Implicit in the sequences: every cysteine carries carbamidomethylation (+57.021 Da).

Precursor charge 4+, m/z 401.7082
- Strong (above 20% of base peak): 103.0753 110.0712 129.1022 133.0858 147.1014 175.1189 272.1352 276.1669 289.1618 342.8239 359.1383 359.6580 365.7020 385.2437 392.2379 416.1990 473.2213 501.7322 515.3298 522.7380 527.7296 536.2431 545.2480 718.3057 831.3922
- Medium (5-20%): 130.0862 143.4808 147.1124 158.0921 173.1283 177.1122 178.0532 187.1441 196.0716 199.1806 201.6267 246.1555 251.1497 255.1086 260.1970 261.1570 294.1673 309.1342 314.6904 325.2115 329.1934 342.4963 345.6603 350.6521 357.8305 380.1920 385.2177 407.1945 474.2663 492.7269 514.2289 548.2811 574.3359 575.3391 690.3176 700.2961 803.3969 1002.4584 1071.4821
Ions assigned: y(1) +R (175.1189); y(2) +N (289.1618); y(3)(2+) +L (201.6267); y(4) +I (515.3298); b(2) +HR (294.1673); b(4)(2+) +YC (309.1342); b(5) +T (718.3057); b(5)(2+) (359.6580); b(6) +L (831.3922); b(6)(2+) (416.1990); b(7)(2+) +N (473.2213); b(8) +G (1002.4584); b(8)(2+) (501.7322); b(9)(2+) +S (545.2480); y(1)-NH3 (158.0921); y(2)-NH3 (272.1352); y(3)-NH3 (385.2177); b(5)-H2O (700.2961); b(5)-H2O(2+) (350.6521); b(6)-H2O(2+) (407.1945); b(8)-H2O(2+) (492.7269); b(9)-H2O (1071.4821); b(9)-H2O(2+) (536.2431); a(5) (690.3176); a(6) (803.3969); H immonium (110.0712)
Leading candidate: HRYCTLNGSILNR
Match probability: 99%
Close rivals: none close
PTMs: only the fixed ones
Formula: C67H110N24O20S
Calculated monoisotopic mass: 1602.8049 Da
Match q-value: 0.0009
Organism: Caenorhabditis elegans
Stretches of unproven order: H1-R2, Y3-C4

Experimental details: The sample is from Caenorhabditis elegans. Recorded for this sample: treatment: BS3 cross-linking; dose: 0.5 mM BS3; extract: in-gel trypsin digest of cross-linked bands. Digestion enzyme: trypsin. Spectrometer: Orbitrap Ascend.